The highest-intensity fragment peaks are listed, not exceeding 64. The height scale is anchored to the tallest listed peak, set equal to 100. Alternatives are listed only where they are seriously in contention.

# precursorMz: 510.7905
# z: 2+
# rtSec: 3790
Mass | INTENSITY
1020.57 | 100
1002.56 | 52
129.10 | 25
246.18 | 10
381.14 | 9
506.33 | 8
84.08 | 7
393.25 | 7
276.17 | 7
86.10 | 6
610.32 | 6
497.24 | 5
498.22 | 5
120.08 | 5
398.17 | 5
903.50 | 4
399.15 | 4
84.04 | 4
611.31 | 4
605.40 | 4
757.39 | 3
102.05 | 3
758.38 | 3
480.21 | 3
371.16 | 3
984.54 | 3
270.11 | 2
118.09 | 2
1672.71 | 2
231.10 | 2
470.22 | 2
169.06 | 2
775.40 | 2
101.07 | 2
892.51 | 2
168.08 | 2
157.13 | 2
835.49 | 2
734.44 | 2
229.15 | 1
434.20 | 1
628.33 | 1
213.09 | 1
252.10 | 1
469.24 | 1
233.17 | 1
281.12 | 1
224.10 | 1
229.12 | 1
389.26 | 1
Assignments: 84.04 (imm(E-H2O)), 84.08 (imm(K-NH3)), 86.10 (imm(L/I)), 101.07 (a1), 102.05 (imm(E)), 118.09 (y1), 120.08 (imm(F)), 168.08 (b2-H2O), 169.06 (b2-NH3), 229.15 (y2-NH3), 246.18 (y2), 270.11 (b3-NH3), 389.26 (int(IFK)), 393.25 (y3), 398.17 (b4-H2O), 399.15 (b4-NH3), 497.24 (b5-H2O), 498.22 (b5-NH3), 506.33 (y4), 605.40 (y5), 610.32 (b6-H2O), 611.31 (b6-NH3), 628.33 (b6), 734.44 (y6), 757.39 (b7-H2O), 758.38 (b7-NH3), 775.40 (b7), 835.49 (y7), 892.51 (y8), 903.50 (b8), 1020.57 (precursor)
Peptide candidates:
1) QGTEVIFKV, high, 99%
Precursor mass error: +1.3 ppm; Matched intensity: 65%; Backbone bonds with an ion: 8 of 8; Measured neutral mass: 1019.566 Da; Order not shown by the fragments: none

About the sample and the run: Species: Homo sapiens. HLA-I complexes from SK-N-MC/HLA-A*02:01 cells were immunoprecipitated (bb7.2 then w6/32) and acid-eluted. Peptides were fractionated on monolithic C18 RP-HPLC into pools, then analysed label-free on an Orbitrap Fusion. Experimental condition: run type: fraction series; strain: SK-N-MC expressing HLA-A*02:01; material: cells; health: Ewing sarcoma; treatment: untreated; extract: HLA class I peptides (bb7.2 immunoprecipitation); fraction: 3. No protease step here; the peptides were measured undigested. The instrument used was Orbitrap Fusion.